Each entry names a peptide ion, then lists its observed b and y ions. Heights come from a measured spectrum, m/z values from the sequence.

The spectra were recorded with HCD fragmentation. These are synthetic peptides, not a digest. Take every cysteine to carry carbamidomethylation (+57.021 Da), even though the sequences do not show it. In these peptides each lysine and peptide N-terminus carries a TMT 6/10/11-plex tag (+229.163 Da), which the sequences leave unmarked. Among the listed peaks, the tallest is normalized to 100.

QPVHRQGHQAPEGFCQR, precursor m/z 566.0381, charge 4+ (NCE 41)
120.081|7 [F immonium]
175.119|19 [y1]
303.178|7 [y2]
358.229|57 [b1]
390.555|22 [b8 3+]
424.259|11 [b5 2+]
433.241|26 [b9 3+]
447.200|16 [y7 2+]
463.208|17 [y3]
516.799|32 [b7 2+]
554.350|14 [b3]
585.328|100 [b8 2+]
649.357|32 [b9 2+]
667.298|59 [y5]
684.876|11 [b10 2+]
796.341|40 [y6]
893.393|72 [y7]
964.431|10 [y8]

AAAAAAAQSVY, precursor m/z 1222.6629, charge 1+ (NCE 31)
301.207|16 [b1]
372.244|24 [b2]
443.282|44 [b3]
514.319|68 [b4]
585.356|91 [b5]
656.393|100 [b6]
727.430|74 [b7]
855.489|58 [b8]
942.521|48 [b9]
1041.589|12 [b10]

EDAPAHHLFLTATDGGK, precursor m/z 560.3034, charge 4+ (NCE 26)
217.152|7 [y2 2+]
245.663|10 [y3 2+]
303.176|11 [y4 2+]
353.700|12 [y5 2+]
376.276|31 [y1]
389.219|1 [y6 2+]
416.551|4 [b9 3+]
425.716|5 [b6 2+]
433.297|49 [y2]
454.245|4 [b10 3+]
474.240|12 [b2]
487.928|14 [b11 3+]
490.319|100 [y3]
494.246|22 [b7 2+]
511.607|8 [b12 3+]
545.289|16 [b13 3+]
550.788|39 [b8 2+]
583.632|6 [b14 3+]
602.639|3 [b15 3+]
605.346|50 [y4]
624.322|47 [b9 2+]
680.864|34 [b10 2+]
706.393|12 [y5]
713.367|5 [b5]
731.388|13 [b11 2+]
766.907|14 [b12 2+]
777.430|2 [y6]
817.430|3 [b13 2+]
850.426|5 [b6]
874.944|4 [b14 2+]

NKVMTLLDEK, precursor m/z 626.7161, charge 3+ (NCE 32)
344.213|5 [b1]
351.239|18 [b2 2+]
376.276|25 [y1]
400.773|43 [b3 2+]
466.294|65 [b4 2+]
505.318|72 [y2]
516.817|82 [b5 2+]
573.359|95 [b6 2+]
620.345|70 [y3]
629.901|55 [b7 2+]
687.415|100 [b8 2+]
701.471|3 [b2]
733.429|57 [y4]
751.936|22 [b9 2+]
767.968|8 [y9 2+]
800.539|5 [b3]
846.513|25 [y5]
931.580|5 [b4]
947.561|30 [y6]
1032.628|5 [b5]
1078.602|18 [y7]
1145.712|5 [b6]
1177.670|7 [y8]
1258.796|5 [b7]
1373.823|5 [b8]

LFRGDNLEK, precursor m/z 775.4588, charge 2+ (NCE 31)
343.254|16 [b1]
376.276|79 [y1]
490.323|5 [b2]
505.318|13 [y2]
530.801|3 [y7 2+]
587.825|16 [b8 2+]
604.335|6 [y8 2+]
618.402|11 [y3]
646.424|21 [b3]
703.445|4 [b4]
732.445|84 [y4]
818.472|100 [b5]
847.472|3 [y5]
904.494|33 [y6]
932.515|11 [b6]
1045.599|9 [b7]
1174.642|49 [b8]
1207.663|5 [y8]

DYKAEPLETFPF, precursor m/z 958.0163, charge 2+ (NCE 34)
166.086|1 [y1]
263.139|88 [y2]
345.197|11 [b1]
410.207|8 [y3]
508.260|2 [b2]
581.829|24 [b6 2+]
638.371|37 [b7 2+]
702.892|100 [b8 2+]
753.416|76 [b9 2+]
826.950|20 [b10 2+]
865.518|8 [b3]
875.477|1 [b11 2+]
936.555|9 [b4]
1065.598|30 [b5]
1162.651|1 [b6]
1275.735|4 [b7]
1404.777|8 [b8]
1505.825|6 [b9]
1652.894|3 [b10]

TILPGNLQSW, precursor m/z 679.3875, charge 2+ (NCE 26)
205.097|25 [y1]
292.129|53 [y2]
420.188|8 [y3]
444.302|14 [b2]
557.386|100 [b3]
711.460|9 [b5]
801.389|21 [y7]
825.503|68 [b6]
938.587|53 [b7]
1066.646|59 [b8]
1153.678|7 [b9]

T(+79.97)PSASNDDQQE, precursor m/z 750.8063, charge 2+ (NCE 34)
148.060|12 [y1]
276.119|27 [y2]
411.184|100 [b1]
595.269|15 [b3]
666.306|42 [b4]
753.338|12 [b5]
867.381|22 [b6]
982.408|45 [b7]
1097.435|30 [b8]
1225.494|26 [b9]

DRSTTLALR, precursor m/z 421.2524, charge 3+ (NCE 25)
175.119|77 [y1]
236.666|5 [y4 2+]
251.153|38 [b2 2+]
287.190|4 [y5 2+]
288.203|9 [y2]
294.669|13 [b3 2+]
345.197|25 [b1]
359.240|39 [y3]
395.716|9 [b5 2+]
452.258|19 [b6 2+]
459.280|40 [y8 2+]
472.324|38 [y4]
487.777|100 [b7 2+]
544.319|94 [b8 2+]
573.372|26 [y5]
674.420|12 [y6]
761.452|11 [y7]
974.547|6 [b7]